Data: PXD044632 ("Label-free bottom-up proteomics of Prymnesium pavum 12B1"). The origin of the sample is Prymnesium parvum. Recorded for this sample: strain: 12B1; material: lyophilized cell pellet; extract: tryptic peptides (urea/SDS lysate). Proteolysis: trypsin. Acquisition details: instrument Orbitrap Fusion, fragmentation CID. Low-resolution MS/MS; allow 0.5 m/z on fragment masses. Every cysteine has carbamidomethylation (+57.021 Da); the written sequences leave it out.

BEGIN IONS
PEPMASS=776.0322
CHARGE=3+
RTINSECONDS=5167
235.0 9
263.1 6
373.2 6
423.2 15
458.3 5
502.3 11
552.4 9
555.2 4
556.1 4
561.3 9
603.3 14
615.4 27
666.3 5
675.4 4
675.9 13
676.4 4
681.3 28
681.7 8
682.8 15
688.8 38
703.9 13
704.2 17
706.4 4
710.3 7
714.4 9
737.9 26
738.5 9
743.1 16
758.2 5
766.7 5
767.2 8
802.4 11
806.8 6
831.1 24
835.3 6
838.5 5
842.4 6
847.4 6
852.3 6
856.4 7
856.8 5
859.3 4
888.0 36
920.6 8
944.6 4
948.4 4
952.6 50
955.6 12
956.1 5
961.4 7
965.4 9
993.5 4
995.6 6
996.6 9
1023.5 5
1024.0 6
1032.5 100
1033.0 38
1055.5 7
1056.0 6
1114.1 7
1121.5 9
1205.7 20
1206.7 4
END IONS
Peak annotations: y3 = 373.2, y4 = 502.3, y5 = 615.4, y6 = 714.4, y8 = 961.4, y10 = 1205.7, y10(2+) = 603.3, y11(2+) = 681.3, y12(2+) = 737.9, y13(2+) = 802.4, y14(2+) = 831.1, y15(2+) = 888.0, y16(2+) = 952.6, y17(2+) = 1032.5, y17(3+) = 688.8, y18(2+) = 1114.1, y18(3+) = 743.1, b2 = 263.1, b3 = 423.2, b5 = 666.3, b7 = 852.3, b8 = 965.4, b9 = 1121.5, b9(2+) = 561.3, y17-18(2+) = 1023.5, b7-17 = 835.3, b8-17 = 948.4, b9-18(2+) = 552.4, b14-18(2+) = 847.4, y10+i = 1206.7
Call: VYCENGELRPFSCVIETPR, very high, 99%
Modifications: only the fixed ones; Elemental formula: C100H156N28O32S2; Calculated mass: 2325.0882 Da; Error: -5.8 ppm; Organism: Prymnesium parvum; Neutral mass: 2325.075 Da